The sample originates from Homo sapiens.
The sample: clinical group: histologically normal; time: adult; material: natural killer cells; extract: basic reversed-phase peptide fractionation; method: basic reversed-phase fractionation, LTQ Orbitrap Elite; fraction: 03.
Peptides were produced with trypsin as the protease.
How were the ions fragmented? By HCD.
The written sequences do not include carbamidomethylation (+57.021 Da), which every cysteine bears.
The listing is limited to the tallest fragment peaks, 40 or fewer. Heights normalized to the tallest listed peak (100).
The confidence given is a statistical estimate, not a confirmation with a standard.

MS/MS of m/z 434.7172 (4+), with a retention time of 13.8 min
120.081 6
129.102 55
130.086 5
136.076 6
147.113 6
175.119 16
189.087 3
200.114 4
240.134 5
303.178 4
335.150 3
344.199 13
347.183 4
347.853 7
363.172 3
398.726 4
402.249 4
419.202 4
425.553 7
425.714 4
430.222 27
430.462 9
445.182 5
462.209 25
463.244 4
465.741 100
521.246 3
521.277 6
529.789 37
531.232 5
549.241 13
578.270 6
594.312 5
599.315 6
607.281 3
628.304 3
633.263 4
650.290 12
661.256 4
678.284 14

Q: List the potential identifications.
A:
- [Carbamyl]-RFDSEKAGDREVQR 99%

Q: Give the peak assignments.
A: 465.741 = y8++, 529.789 = y9++, 430.222 = y7++, 462.209 = b3+, 175.119 = y1+, 678.284 = b5+, 344.199 = y5++, 549.241 = b4+, 650.290 = a5+, 430.462 = parent-NH3++++, 425.553 = y11+++, 120.081 = immonium F, 521.277 = y9-NH3++, 445.182 = b3-NH3+, 531.232 = b4-H2O+, 594.312 = y10++, 402.249 = y3+, 200.114 = b1+, 347.183 = b2+, 303.178 = y2+, 661.256 = b5-NH3+, 521.246 = b13+++

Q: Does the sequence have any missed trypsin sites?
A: Missed cleavage count: 3; located after R1, K6 and R10.

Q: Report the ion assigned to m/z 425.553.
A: For m/z 425.553, the assignment is y11+++: the last 11 residues (SEKAGDREVQR), charge 3+.

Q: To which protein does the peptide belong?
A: 26S proteasome regulatory subunit 6A (PSMC3, P17980), residues 295 to 308.

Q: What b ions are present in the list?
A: b1, b2, b3, b4, b5 and b13.